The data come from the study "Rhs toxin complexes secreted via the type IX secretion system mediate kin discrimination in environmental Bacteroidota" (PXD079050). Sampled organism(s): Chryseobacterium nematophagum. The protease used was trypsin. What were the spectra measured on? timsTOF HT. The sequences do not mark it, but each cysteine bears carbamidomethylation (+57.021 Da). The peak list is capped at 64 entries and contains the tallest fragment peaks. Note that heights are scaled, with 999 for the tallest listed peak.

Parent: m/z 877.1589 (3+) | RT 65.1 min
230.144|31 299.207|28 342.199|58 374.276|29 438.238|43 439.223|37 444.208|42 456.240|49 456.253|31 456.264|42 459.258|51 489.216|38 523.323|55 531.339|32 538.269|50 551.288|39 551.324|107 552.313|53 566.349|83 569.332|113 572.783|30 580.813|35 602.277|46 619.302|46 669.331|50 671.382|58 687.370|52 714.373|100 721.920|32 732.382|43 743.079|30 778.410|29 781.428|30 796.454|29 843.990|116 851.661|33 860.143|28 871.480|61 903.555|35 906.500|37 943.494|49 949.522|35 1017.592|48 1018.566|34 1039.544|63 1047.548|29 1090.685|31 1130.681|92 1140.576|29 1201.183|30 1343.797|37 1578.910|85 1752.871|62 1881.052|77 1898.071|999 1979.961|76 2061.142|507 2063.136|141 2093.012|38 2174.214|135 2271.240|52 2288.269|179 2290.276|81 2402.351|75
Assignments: 374.28 y3 | 903.56 y8 | 1017.59 y9 | 1130.68 y10 | 1343.80 y12 | 721.92 y13++ | 843.99 y15++ | 1898.07 y17 | 949.52 y17++ | 2061.14 y18 | 2174.21 y19 | 2288.27 y20 | 1201.18 y21++ | 342.20 b3 | 456.24 b4 | 569.33 b5 | 732.38 b6 | 943.49 b8 | 1881.05 y17-NH3 | 2271.24 y20-NH3 | 438.24 b4-H2O | 439.22 b4-NH3 | 551.32 b5-H2O | 552.31 b5-NH3 | 714.37 b6-H2O | 871.48 precursor-NH3+++ | 444.21 internal-NITD | 669.33 internal-PNPFVN
Plausible peptides:
* EVINLYPNPFVNVINITDISKVK: probable
Modified residues: none
Precursor mass error: +0.8 ppm
Explained intensity: 65%
Cleavages seen: 12 of 22
Species: Chryseobacterium nematophagum
Observed mass: 2628.455 Da
Residues the ladder does not order: E1-V2, P7-N8, P9-F10, N12-V13, I16-S20, K21-K23